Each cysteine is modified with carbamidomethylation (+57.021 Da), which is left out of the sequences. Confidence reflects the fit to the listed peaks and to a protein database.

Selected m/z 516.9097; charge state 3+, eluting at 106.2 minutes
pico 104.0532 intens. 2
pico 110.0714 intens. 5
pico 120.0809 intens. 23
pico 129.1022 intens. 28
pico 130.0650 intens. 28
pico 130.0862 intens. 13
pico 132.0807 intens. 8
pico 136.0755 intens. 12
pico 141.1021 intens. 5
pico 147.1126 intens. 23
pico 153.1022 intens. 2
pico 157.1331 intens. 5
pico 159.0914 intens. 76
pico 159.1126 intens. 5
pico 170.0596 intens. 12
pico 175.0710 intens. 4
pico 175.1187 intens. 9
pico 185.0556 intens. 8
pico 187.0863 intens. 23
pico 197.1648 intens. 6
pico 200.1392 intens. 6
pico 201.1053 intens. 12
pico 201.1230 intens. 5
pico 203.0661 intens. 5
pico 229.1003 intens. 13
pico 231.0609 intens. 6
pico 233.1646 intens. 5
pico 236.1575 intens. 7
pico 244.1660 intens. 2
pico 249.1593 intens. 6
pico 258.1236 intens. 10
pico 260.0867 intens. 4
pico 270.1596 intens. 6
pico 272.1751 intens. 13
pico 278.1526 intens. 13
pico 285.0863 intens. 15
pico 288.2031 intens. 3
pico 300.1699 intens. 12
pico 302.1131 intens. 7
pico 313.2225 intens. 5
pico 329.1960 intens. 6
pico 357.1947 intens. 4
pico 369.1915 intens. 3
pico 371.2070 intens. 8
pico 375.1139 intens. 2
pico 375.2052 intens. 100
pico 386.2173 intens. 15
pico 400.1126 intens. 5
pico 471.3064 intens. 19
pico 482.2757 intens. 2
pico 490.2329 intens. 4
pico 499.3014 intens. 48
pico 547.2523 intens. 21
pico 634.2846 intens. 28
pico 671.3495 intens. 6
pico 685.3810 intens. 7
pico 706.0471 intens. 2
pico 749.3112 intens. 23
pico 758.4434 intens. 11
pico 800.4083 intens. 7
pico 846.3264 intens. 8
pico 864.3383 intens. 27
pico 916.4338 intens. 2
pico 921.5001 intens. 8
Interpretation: KAWIWDDSGDPMK 0.99
Formula: C70H101N17O21S
Calculated monoisotopic mass: 1547.7079 Da
Mass error: -0.4 ppm
Cleavages seen: 11 of 12
Order not shown by the fragments: K1-A2
Matched peaks:
104.0532: imm(M)
129.1022: y1-H2O
130.0862: y1-NH3
147.1126: y1
159.0914: imm(W)
175.0710: int. DS-CO
185.0556: int. DS-H2O
200.1392: b2
201.1053: int. PM-CO
203.0661: int. DS
229.1003: int. PM
231.0609: int. DD
258.1236: int. AW
260.0867: int. DSG
272.1751: int. WI-CO
278.1526: y2
300.1699: int. WI
302.1131: int. WD
357.1947: y3-H2O
369.1915: b3-NH3
371.2070: int. AWI
375.1139: int. DDSG
375.2052: y3
386.2173: b3
471.3064: a4
482.2757: b4-NH3
490.2329: y4
499.3014: b4
547.2523: y5
634.2846: y6
685.3810: b5
749.3112: y7
800.4083: b6
846.3264: y8-H2O
864.3383: y8

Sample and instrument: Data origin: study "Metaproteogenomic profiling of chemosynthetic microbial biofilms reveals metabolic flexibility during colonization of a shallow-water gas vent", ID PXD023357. The sample: organism: microbial mat metagenome (Epsilon- and Gammaproteobacteria); material: filamentous microbial biofilm; setting: shallow-water marine gas vent, about 3 m depth; extract: total protein, Laemmli buffer and urea, in-gel trypsin digest; method: label-free nanoLC-MS/MS, C18, Q Exactive HF, data-dependent acquisition. Proteins were subjected to digestion with trypsin.